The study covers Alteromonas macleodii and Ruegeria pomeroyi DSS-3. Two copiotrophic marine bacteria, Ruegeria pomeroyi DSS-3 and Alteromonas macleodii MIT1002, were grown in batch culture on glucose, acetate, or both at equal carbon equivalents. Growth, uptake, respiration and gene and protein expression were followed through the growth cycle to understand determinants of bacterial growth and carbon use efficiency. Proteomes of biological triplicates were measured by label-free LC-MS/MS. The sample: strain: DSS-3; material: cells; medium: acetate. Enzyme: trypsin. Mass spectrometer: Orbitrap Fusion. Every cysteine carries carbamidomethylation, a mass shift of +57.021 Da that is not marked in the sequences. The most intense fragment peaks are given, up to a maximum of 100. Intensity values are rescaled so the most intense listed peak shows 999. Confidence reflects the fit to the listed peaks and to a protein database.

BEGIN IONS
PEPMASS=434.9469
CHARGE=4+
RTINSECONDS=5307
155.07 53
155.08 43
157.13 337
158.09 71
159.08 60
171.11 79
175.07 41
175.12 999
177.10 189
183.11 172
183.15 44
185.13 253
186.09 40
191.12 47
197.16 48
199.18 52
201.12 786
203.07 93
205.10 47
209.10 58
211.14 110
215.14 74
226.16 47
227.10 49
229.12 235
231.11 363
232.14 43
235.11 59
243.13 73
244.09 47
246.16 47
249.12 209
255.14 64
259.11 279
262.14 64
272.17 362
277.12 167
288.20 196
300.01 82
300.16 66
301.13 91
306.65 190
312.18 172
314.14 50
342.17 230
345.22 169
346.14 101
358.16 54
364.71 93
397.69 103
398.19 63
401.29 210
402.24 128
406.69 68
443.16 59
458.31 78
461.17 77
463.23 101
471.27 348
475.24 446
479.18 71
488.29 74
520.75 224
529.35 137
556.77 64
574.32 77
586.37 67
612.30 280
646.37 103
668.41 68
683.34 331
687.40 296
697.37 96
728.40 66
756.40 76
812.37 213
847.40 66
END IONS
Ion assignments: 158.09: y1-NH3, 175.12: y1, 249.12: a2, 259.11: b2-H2O, 277.12: b2, 300.16: int. ADL, 306.65: y4^2, 312.18: y2, 342.17: y5^2, 346.14: b3-H2O, 358.16: int. DLE, 397.69: y6-H2O^2, 406.69: y6^2, 461.17: b4-H2O, 463.23: y7^2, 475.24: y3, 479.18: b4, 520.75: y8^2, 612.30: y4, 683.34: y5, 812.37: y6
Interpretation: EFSDFADLEAHYHR
How sure: 99%
Chemical formula: C78H105N21O25
Calculated mass: 1735.7590 Da
Mass error: -0.3 ppm
Bond coverage: 10 of 13
Protein: Periplasmic glucan biosynthesis protein MdoG (mdoG, Q5LPF9)
Protein positions: 324-337
Residues whose order the peaks leave open: E1-F2, S3-D4, F5-A6